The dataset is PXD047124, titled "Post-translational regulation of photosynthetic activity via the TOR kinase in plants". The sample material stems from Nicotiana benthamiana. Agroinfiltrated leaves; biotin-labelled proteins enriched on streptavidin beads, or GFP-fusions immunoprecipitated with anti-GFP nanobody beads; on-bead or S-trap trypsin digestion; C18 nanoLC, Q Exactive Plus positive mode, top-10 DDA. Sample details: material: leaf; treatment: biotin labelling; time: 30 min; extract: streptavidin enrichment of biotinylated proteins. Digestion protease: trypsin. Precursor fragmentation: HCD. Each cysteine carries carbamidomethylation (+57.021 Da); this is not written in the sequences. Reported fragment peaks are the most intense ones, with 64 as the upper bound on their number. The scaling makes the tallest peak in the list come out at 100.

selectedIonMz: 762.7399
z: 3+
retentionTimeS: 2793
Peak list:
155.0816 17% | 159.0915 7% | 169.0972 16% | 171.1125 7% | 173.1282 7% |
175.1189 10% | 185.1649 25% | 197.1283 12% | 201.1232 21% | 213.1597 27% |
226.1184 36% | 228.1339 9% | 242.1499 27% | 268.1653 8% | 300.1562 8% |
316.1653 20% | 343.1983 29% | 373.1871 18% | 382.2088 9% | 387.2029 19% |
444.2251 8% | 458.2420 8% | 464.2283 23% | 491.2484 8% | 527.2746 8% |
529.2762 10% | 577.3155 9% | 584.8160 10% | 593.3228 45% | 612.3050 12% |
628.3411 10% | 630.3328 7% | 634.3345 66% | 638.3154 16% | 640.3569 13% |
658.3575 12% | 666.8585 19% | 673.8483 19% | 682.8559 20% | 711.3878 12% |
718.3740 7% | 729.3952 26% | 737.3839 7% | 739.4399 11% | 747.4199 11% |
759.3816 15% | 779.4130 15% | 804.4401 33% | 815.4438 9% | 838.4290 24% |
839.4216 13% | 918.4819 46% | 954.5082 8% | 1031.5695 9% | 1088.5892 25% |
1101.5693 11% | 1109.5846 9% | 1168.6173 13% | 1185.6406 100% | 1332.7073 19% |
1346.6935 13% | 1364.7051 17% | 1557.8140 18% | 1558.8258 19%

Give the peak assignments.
{"155.0816": "int. PG", "169.0972": "int. PA", "171.1125": "int. AV", "173.1282": "int. VT-CO", "175.1189": "y1", "201.1232": "int. VT", "226.1184": "int. PQ", "228.1339": "int. LN", "242.1499": "b3", "268.1653": "int. PGL", "316.1653": "int. PAF", "343.1983": "b4", "373.1871": "int. PQF", "382.2088": "int. PGLN", "387.2029": "int. PAFA", "444.2251": "int. FAPQ", "464.2283": "y4", "577.3155": "y5", "584.8160": "y12-NH3++", "593.3228": "y12++", "634.3345": "y6", "658.3575": "b7", "666.8585": "y13++", "711.3878": "b8-H2O", "729.3952": "b8", "747.4199": "y7", "779.4130": "y15++", "804.4401": "y8", "918.4819": "y9", "954.5082": "b10", "1031.5695": "y10", "1088.5892": "y11", "1101.5693": "b11", "1168.6173": "y12-NH3", "1185.6406": "y12", "1332.7073": "y13", "1557.8140": "y15", "1558.8258": "y15 isotope"}

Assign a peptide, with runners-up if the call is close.
AAVTPAFAPQFPGLNGLGISMAR (almost certain)
Likely also present: LVIADVAGLAPGTGTLTVFTNEK [z=3] - b2 213.1597, y4 491.2484, y5 638.3154, y6 737.3839, b8 739.4399, y7 838.4290, y10 1109.5846, y13 1364.7051